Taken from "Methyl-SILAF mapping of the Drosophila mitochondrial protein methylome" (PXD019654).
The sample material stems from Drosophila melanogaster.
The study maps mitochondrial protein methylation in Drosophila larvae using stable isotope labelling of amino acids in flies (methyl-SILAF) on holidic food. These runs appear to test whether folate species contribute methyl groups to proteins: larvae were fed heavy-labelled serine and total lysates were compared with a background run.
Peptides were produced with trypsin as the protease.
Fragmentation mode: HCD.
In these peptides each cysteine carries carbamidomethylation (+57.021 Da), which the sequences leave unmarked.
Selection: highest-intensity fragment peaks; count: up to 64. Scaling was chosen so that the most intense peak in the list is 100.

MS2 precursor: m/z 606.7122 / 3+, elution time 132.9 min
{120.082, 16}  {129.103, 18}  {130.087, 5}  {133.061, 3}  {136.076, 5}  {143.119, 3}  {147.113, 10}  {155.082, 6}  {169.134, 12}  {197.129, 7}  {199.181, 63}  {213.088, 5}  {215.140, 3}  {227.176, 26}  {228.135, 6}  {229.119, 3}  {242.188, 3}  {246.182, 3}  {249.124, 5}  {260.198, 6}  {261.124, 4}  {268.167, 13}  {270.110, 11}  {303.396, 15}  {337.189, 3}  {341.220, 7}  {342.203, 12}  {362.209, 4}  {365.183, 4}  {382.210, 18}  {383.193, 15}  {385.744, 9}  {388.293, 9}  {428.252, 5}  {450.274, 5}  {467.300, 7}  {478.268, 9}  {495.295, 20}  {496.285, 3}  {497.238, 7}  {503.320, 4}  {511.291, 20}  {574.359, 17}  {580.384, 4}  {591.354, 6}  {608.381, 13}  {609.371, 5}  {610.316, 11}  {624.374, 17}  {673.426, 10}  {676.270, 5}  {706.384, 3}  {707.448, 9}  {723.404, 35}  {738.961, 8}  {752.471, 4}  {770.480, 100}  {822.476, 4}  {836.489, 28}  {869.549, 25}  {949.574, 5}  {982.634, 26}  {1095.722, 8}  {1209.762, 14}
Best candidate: ILDPGLNILVPVADKIK (confidence 99%)
Share of listed intensity explained: 84%; Protein: SD03319p (Stoml2, Q8T3K9); Neutral mass: 1817.115 Da; Residues whose order the peaks leave open: P4-G5
Peak assignments:
{120.082, 16} [none]  {129.103, 18} [y1-H2O]  {130.087, 5} [y1-NH3]  {133.061, 3} [none]  {136.076, 5} [none]  {143.119, 3} [none]  {147.113, 10} [y1]  {155.082, 6} [internal PG]  {169.134, 12} [internal VP-CO]  {197.129, 7} [internal VP]  {199.181, 63} [a2]  {213.088, 5} [internal DP]  {215.140, 3} [none]  {227.176, 26} [b2]  {228.135, 6} [internal LN]  {229.119, 3} [internal LD]  {242.188, 3} [y2-H2O]  {246.182, 3} [none]  {249.124, 5} [none]  {260.198, 6} [y2]  {261.124, 4} [none]  {268.167, 13} [internal PGL]  {270.110, 11} [internal DPG]  {303.396, 15} [none]  {337.189, 3} [none]  {341.220, 7} [internal LNI]  {342.203, 12} [b3]  {362.209, 4} [none]  {365.183, 4} [none]  {382.210, 18} [internal PGLN]  {383.193, 15} [internal LDPG]  {385.744, 9} [y7++]  {388.293, 9} [y3]  {428.252, 5} [internal ADKI]  {450.274, 5} [none]  {467.300, 7} [none]  {478.268, 9} [b5-H2O]  {495.295, 20} [internal PGLNI]  {496.285, 3} [b5]  {497.238, 7} [none]  {503.320, 4} [y4]  {511.291, 20} [internal PVADK]  {574.359, 17} [y5]  {580.384, 4} [none]  {591.354, 6} [b6-H2O]  {608.381, 13} [internal PGLNIL]  {609.371, 5} [b6]  {610.316, 11} [none]  {624.374, 17} [internal PVADKI]  {673.426, 10} [y6]  {676.270, 5} [none]  {706.384, 3} [b7-NH3]  {707.448, 9} [none]  {723.404, 35} [b7]  {738.961, 8} [y14++]  {752.471, 4} [y7-H2O]  {770.480, 100} [y7]  {822.476, 4} [none]  {836.489, 28} [b8]  {869.549, 25} [y8]  {949.574, 5} [b9]  {982.634, 26} [y9]  {1095.722, 8} [y10]  {1209.762, 14} [y11]